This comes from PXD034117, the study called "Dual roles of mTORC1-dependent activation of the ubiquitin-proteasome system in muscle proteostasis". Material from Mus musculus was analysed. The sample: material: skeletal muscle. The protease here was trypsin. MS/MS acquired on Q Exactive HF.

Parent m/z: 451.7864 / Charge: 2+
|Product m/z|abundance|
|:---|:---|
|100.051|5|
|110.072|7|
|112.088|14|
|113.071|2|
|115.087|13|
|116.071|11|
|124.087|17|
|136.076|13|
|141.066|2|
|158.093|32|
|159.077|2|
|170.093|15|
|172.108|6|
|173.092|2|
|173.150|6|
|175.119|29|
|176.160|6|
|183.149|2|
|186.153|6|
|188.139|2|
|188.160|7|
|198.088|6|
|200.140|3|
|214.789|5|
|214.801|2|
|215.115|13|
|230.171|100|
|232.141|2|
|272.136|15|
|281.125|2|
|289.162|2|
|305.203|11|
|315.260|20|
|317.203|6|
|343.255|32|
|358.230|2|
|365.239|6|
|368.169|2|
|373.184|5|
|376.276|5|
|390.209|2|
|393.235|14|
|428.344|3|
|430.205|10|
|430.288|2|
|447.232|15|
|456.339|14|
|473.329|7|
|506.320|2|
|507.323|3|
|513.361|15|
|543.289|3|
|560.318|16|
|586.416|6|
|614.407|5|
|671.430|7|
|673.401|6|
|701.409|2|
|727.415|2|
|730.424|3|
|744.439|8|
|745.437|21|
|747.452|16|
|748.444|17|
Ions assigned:
- y1, 175.119
- y2, 232.141
- y3, 289.162
- y4, 390.209
- y5, 447.232
- y6, 560.318
- b1, 343.255
- b2, 456.339
- b3, 513.361
- b4, 614.407
- b5, 671.430
- y1-NH3, 158.093
- y2-NH3, 215.115
- y3-NH3, 272.136
- y4-NH3, 373.184
- y5-NH3, 430.205
- y6-NH3, 543.289
- a1, 315.260
- a2, 428.344
- a4, 586.416
- immonium R-NH3, 112.088
- intact tag, 230.171
Possible peptides:
#1 [+229.1629]-LIGTGGR - firm, 99%
Modifications: a TMT 6/10/11-plex tag on the N-terminus
Formula: C36[13C]4H72N11[15N]O11
Precursor error: +3.8 ppm
Matched intensity: 56%
Cleavages seen: 6 of 6
Organism: Mus musculus
Observed mass: 901.558 Da